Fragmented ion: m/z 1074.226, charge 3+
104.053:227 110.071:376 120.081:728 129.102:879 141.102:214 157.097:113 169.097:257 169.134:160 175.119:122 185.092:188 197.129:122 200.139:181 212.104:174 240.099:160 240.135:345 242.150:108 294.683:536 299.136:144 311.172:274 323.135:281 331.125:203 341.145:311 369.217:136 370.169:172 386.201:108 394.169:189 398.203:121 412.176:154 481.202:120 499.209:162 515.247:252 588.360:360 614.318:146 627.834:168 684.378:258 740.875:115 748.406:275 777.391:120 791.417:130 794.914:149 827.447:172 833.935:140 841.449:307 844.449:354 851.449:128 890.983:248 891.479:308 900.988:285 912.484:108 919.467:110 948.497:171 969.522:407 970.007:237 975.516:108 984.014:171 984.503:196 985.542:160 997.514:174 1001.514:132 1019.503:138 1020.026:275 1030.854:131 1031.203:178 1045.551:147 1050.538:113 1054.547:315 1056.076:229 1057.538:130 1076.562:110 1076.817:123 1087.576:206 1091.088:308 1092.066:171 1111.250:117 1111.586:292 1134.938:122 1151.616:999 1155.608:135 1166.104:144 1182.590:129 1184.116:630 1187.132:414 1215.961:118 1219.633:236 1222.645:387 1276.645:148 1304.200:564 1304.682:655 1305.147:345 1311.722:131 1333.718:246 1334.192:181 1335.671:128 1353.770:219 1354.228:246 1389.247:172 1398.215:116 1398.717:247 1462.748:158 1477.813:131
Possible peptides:
#1 DSGAIAVYAAPGSNAINTVDALVKLFEDRSR - 0.90
Modifications: none; Calculated monoisotopic mass: 3219.6524 Da; Share of listed intensity explained: 19%; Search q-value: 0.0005; Precursor neutral mass: 3219.656 Da
Marked peaks: y21++ 1151.616 | immonium F 120.081 | y24++ 1304.200 | y22++ 1187.132 | y23++ 1222.645 | b6 515.247 | b4 331.125 | y26++ 1389.247 | b7 614.318 | b27-H2O++ 1335.671 | y1 175.119 | b8 777.391 | b10 919.467

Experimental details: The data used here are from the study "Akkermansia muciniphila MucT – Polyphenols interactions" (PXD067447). The origin of the sample is Akkermansia muciniphila ATCC BAA-835. Sample conditions: strain: MucT (ATCC BAA-835); material: cells; medium: basal medium; treatment: vehicle control; time: 21 h. The digesting enzyme was trypsin. Run on Orbitrap Exploris 480, fragmented with HCD.